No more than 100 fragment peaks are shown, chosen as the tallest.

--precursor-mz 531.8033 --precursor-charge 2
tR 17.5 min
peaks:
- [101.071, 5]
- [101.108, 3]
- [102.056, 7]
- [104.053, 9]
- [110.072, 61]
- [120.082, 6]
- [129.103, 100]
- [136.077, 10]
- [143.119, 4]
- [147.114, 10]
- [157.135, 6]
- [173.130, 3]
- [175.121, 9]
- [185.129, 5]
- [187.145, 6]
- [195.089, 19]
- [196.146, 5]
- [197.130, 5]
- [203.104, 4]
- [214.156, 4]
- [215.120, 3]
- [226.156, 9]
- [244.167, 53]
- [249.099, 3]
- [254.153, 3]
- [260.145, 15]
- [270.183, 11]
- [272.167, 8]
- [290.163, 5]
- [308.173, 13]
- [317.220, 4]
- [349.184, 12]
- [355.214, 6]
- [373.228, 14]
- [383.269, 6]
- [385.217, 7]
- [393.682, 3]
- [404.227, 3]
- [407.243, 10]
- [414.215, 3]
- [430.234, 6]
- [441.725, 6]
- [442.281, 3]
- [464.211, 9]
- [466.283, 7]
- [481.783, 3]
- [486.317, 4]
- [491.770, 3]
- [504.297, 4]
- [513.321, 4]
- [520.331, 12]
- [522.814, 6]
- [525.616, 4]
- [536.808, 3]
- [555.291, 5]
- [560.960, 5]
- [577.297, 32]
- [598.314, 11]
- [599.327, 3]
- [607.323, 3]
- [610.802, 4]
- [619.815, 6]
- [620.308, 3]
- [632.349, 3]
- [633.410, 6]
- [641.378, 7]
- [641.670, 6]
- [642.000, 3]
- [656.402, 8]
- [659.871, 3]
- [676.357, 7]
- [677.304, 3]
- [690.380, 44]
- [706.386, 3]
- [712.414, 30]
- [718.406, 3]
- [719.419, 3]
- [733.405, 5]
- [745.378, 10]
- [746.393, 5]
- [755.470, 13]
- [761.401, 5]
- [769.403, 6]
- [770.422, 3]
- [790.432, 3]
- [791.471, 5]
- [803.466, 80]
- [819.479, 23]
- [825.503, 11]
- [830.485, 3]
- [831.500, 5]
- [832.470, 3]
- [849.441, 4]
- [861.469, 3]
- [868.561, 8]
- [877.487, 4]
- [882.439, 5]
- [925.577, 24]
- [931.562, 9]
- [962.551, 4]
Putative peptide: MKLILDSSR (0.99)
Precursor mass error: +1.6 ppm; Explained intensity: 26%; Bonds covered: 7 of 8; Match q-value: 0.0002; From protein: 4Fe-4S dicluster domain (DEACI_1280, A0A8S0XVV7); Observed mass: 1061.592 Da; Residues the ladder does not order: none
Marked peaks: [(101.108, "imm(K)"), (104.053, "imm(M)"), (175.121, "y1"), (260.145, "b2"), (349.184, "y3"), (355.214, "b3-H2O"), (373.228, "b3"), (464.211, "y4"), (466.283, "y8++"), (486.317, "b4"), (577.297, "y5"), (690.380, "y6"), (803.466, "y7"), (931.562, "y8")]
Looks chimeric with: HGIVLLGEPK [z=2] - y1 147.114, b2 195.089, y2 244.167, b3 308.173, b4 407.243, y4 430.234, b6 633.410, y6 656.402, y7 755.470, b8 819.479, y9 925.577

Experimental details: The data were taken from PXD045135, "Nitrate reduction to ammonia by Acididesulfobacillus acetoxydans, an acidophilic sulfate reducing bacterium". Sample from Acididesulfobacillus acetoxydans. Conditions of this sample: strain: DSM 29876; material: cells; medium: anoxic basal medium with glycerol and yeast extract; time: mid-exponential phase; treatment: sulfate as electron acceptor (20 mM sulfate). The digest was prepared with trypsin. Fragmentation: HCD; instrument: Orbitrap Exploris 480.